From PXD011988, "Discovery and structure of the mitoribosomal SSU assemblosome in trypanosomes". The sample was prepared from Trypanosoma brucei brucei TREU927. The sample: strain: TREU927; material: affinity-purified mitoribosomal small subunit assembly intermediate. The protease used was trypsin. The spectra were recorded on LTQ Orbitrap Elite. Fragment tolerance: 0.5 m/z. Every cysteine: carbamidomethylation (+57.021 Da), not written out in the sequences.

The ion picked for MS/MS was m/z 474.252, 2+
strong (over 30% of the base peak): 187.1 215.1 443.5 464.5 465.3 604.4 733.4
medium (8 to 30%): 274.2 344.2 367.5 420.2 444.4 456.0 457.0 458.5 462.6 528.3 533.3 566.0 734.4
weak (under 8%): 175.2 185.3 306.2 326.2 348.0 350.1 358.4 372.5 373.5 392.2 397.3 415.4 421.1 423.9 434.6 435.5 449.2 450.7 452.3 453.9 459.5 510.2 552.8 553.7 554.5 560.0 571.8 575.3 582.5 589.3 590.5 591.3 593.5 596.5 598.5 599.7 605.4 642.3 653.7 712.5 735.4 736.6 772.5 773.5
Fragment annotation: 175.2 -> y1 +R | 306.2 -> y2 +M | 420.2 -> y3 +N | 533.3 -> y4 +L | 604.4 -> y5 +A | 733.4 -> y6 +E | 367.5 -> y6^2 | 215.1 -> b2 +TL | 344.2 -> b3 +E | 528.3 -> b5 +AL | 642.3 -> b6 +N | 326.2 -> b3-H2O | 187.1 -> a2 | 421.1 -> y3 M+1 | 605.4 -> y5 M+1 | 734.4 -> y6 M+1
Best candidate: TLEALNMR
Conf.: 99%
Matched intensity: 47% | Bond coverage: 6 of 7 | Protein's organism: Trypanosoma brucei | Neutral mass: 946.489 Da